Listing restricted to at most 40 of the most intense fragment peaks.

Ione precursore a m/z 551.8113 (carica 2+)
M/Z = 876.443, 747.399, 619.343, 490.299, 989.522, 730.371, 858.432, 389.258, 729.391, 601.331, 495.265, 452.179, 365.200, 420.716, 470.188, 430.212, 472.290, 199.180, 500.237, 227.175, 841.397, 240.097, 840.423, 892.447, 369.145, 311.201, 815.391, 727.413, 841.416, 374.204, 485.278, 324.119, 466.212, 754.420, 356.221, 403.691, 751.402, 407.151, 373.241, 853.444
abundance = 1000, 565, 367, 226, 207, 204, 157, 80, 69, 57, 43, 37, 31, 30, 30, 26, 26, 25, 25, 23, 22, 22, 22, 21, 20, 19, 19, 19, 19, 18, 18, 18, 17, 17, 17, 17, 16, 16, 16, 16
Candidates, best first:
  LLEQETLTR, probability 99%
Molecular formula: C47H83N13O17 | Precursor mass error: +4.6 ppm | Share of listed intensity explained: 88% | Cleavages seen: 6 of 8 | Stretches of unproven order: L7-R9
Ion assignments:
y7: 876.44
y6: 747.40
y5: 619.34
y4: 490.30
y8: 989.52
y6-NH3: 730.37
y7-H2O: 858.43
y3: 389.26
y6-H2O: 729.39
y5-H2O: 601.33
y8 2+: 495.27
y6-H2O 2+: 365.20
y7-NH3 2+: 430.21
y4-H2O: 472.29
a2: 199.18
int. LEQE: 500.24
b2: 227.18
y6 2+: 374.20
b3: 356.22

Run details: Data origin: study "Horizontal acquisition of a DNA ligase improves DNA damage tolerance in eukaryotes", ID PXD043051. Organism of origin: Adineta vaga. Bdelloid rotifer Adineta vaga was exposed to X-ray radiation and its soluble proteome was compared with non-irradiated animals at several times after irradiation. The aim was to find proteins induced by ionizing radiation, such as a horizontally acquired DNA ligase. Experimental condition: material: whole animal soluble protein extract. The protease here was trypsin. The instrument used was timsTOF Pro.